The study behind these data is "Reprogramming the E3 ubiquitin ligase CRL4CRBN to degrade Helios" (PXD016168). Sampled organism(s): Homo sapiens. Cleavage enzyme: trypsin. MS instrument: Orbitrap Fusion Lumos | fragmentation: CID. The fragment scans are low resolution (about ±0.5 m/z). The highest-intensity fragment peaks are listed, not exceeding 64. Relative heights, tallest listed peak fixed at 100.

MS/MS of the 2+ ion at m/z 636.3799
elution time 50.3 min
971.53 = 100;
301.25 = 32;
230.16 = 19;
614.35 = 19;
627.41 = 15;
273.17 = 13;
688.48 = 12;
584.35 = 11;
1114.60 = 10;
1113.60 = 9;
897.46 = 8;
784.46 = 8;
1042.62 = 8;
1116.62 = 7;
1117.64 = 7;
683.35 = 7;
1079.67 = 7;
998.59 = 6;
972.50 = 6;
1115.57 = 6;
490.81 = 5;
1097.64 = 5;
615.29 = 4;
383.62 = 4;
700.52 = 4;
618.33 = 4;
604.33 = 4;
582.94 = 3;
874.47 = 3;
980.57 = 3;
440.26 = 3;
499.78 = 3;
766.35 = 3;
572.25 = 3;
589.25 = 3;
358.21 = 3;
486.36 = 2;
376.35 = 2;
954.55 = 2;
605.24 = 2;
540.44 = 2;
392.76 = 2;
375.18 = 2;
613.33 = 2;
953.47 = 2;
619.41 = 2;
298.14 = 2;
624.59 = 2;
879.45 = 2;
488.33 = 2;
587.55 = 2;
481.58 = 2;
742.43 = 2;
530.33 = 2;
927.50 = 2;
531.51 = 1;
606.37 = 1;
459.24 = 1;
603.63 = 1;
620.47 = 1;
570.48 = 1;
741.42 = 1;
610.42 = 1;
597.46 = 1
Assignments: a1 273.17 | b1 301.25 | y3-NH3 358.21 | y9²⁺ 486.36 | y4 488.33 | b4 584.35 | y5 589.25 | p-H2O²⁺ 627.41 | b5 683.35 | y6 688.48 | b6-H2O 766.35 | b6 784.46 | y8 874.47 | b7 897.46 | y9-NH3 954.55 | y9 971.53 | y9+i 972.50 | b8-H2O 980.57 | b8 998.59 | b9-H2O 1079.67 | b9 1097.64
Suggested sequence: [+229.1629]-APGEVTITVR - secure, 99%
Mods: a TMT 6/10/11-plex tag on the N-terminus; Calculated mass: 1270.7448 Da; Precursor mass error: +0.4 ppm; Share of listed intensity explained: 61%; From protein: UPF0538 protein C2orf76 (C2orf76, Q3KRA6); Location: 2-11; Protein's organism: Homo sapiens; Precursor neutral mass: 1270.745 Da